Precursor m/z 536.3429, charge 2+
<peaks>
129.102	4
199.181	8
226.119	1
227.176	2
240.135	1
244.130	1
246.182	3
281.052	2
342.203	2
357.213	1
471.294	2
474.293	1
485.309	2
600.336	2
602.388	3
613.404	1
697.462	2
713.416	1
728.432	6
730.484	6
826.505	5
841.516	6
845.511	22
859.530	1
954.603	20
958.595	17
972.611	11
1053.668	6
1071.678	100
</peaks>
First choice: ILDKKVEKV, probability 0.99
Precursor error: +1.2 ppm
Explained intensity: 81%
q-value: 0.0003
Neutral mass: 1070.671 Da
What each peak is:
m/z 246.182: y2+
m/z 474.293: y4+
m/z 602.388: y5+
m/z 730.484: y6+
m/z 845.511: y7+
m/z 958.595: y8+
m/z 227.176: b2+
m/z 342.203: b3+
m/z 697.462: b6+
m/z 826.505: b7+
m/z 954.603: b8+
m/z 357.213: y3-H2O+
m/z 199.181: a2+
m/z 1071.678: precursor+
m/z 471.294: int. DKKV
m/z 485.309: int. LDKK

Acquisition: In terms of species, the sample is from Homo sapiens. Conditions of this sample: material: primary tumor tissue (rectum); clinical group: rectum adenocarcinoma; extract: HLA class I peptides (W6/32 immunoprecipitation). No digest: the peptides were measured without adding a protease. These spectra were measured on Orbitrap Ascend.